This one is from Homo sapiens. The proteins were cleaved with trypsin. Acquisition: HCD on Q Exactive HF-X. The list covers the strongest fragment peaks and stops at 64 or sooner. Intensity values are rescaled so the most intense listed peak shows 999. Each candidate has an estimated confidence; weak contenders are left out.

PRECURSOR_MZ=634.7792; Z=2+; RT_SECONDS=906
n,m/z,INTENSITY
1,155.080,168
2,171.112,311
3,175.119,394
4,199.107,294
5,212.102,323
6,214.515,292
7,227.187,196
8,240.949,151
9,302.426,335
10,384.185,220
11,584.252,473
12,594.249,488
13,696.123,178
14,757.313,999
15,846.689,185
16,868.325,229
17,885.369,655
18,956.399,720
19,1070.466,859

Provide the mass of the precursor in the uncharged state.
Neutral mass: 1267.544 Da; formula: (m/z − 1.00728) × 2.

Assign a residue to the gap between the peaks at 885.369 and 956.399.
Subtraction gives 71.030, which matches the residue mass of alanine (A) (71.037).

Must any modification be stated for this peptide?
Yes, namely carbamidomethylation on C7.

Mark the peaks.
y1 (175.119), y4 (594.249), y5 (757.313), y6 (885.369), y7 (956.399), y8 (1070.466), y9++ (584.252), b2 (199.107), b4 (384.185), a2 (171.112), PN internal (212.102)

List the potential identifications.
TPNAQYC[+57.0215]QMR (high)

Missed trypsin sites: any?
No site was missed.

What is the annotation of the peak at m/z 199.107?
The signal at m/z 199.107 corresponds to b2, namely the first 2 residues (TP), charge 1+.